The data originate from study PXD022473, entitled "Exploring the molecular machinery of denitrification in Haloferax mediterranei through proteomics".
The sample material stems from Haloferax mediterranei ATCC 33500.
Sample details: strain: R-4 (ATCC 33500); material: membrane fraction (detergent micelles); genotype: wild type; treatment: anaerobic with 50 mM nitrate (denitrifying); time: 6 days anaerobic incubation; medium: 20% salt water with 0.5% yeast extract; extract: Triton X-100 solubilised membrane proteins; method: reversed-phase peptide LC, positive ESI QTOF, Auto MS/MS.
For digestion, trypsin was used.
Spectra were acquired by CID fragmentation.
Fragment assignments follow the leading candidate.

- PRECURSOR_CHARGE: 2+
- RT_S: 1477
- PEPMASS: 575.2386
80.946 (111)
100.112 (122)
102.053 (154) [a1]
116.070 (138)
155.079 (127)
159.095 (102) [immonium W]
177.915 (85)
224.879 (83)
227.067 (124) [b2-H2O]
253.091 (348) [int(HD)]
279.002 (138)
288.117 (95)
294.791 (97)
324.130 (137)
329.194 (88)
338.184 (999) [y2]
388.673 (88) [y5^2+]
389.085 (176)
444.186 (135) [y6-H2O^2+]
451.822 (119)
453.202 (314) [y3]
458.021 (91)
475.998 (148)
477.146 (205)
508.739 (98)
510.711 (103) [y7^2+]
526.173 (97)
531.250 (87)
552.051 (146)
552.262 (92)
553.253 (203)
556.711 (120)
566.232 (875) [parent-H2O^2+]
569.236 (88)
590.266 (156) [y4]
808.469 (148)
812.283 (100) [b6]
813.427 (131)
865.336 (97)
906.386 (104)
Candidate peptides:
* EDEWHDYR, very strong
Elemental formula: C50H64N14O18; Intensity explained: 51%; Bond coverage: 5 of 7; From protein: Fe3+-hydroxamate ABC transporter substrate-binding protein (HFX_1529, I3R4S6)